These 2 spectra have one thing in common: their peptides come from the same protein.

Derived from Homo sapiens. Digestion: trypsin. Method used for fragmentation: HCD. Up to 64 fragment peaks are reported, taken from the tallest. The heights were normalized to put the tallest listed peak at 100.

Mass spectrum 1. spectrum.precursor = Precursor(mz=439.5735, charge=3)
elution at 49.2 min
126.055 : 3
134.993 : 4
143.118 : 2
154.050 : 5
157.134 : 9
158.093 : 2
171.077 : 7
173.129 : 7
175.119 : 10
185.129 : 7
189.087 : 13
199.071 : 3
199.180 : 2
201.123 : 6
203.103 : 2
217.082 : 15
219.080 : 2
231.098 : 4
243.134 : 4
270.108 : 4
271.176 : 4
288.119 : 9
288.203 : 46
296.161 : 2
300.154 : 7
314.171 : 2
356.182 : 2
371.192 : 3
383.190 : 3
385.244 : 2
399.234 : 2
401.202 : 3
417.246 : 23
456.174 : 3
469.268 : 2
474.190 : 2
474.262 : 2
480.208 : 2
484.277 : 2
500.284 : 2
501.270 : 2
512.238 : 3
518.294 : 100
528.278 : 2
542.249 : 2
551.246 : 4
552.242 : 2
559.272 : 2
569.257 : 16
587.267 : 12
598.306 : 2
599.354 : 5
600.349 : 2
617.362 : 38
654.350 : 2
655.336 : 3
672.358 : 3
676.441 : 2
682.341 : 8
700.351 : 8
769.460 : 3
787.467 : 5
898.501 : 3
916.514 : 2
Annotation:
y1: 175.119
y2: 288.203
y3: 417.246
y4: 518.294
y5: 617.362
y7: 787.467
y8: 916.514
b2: 217.082
b3: 288.119
b4: 401.202
b6: 587.267
b7: 700.351
y1-17: 158.093
y2-17: 271.176
y3-18: 399.234
y4-18: 500.284
y4-17: 501.270
y5-18: 599.354
y7-18: 769.460
y8-18: 898.501
b2-18: 199.071
b3-18: 270.108
b4-18: 383.190
b5-18: 512.238
b6-18: 569.257
b7-18: 682.341
a2: 189.087
a6: 559.272
a7: 672.358
int(AL-28): 157.134
int(VT-28): 173.129
int(AL): 185.129
int(VT): 201.123
int(TE-28): 203.103
int(TE): 231.098
int(LQ(+0.98)): 243.134
int(EAL-18): 296.161
int(LQ(+0.98)G): 300.154
int(EAL): 314.171
int(ALQ(+0.98)G): 371.192
Candidates:
1) SEALQ(+0.98)GLVTELR (prob. 99%)

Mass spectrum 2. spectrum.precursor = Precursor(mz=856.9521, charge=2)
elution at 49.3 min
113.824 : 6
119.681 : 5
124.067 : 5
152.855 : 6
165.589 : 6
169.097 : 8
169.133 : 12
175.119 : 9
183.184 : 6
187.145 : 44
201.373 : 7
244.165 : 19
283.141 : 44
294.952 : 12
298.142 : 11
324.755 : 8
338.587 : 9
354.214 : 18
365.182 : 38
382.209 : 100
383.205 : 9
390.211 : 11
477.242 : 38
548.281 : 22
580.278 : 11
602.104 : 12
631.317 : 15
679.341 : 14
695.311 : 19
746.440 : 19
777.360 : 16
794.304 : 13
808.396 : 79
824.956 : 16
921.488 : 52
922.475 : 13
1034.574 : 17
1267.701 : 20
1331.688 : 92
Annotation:
y1: 175.119
y3: 390.211
y4: 477.242
y5: 548.281
y6: 695.311
y7: 808.396
y8: 921.488
y9: 1034.574
y12: 1331.688
b4: 382.209
b7: 679.341
y6-64: 631.317
y12-64: 1267.701
b4-17: 365.182
a2: 169.133
a4: 354.214
parent-64^2: 824.956
int(PA): 169.097
int(PAN): 283.141
int(PEA): 298.142
Candidates:
1) VPANPEALLLM(+15.99)ASSQR (prob. 99%)

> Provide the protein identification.
Rho GTPase-activating protein 22 (ARHGAP22, Q7Z5H3).

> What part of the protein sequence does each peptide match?
VPANPEALLLMASSQR (116-131), SEALQGLVTELR (596-607).

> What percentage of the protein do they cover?
They cover 28 of 698 residues (4%).